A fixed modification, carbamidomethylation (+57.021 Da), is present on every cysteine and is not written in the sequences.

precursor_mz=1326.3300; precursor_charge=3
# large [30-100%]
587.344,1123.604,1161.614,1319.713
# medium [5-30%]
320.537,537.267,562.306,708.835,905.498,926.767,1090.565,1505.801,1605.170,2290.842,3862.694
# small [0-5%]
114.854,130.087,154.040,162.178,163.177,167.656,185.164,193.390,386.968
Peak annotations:
130.09  y1-NH3
537.27  b11-NH3++
562.31  y10++
587.34  y5
905.50  b9
1090.57  b11
1123.60  y10
1161.61  b12
1319.71  y12
1505.80  y14
Match: PLHSSGINVNAAPFQSMQTVFNMN[+0.9840]APVPPVNEPETLK
Conf.: tentative
Could also be: PLHSSGINVNAAPFQSMQTVFN[+0.9840]MNAPVPPVNEPETLK (doubtful)
The peaks do not settle the modification site.

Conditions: The sample was obtained from Homo sapiens. Proteolytic enzyme: trypsin. Ion dissociation was performed by HCD.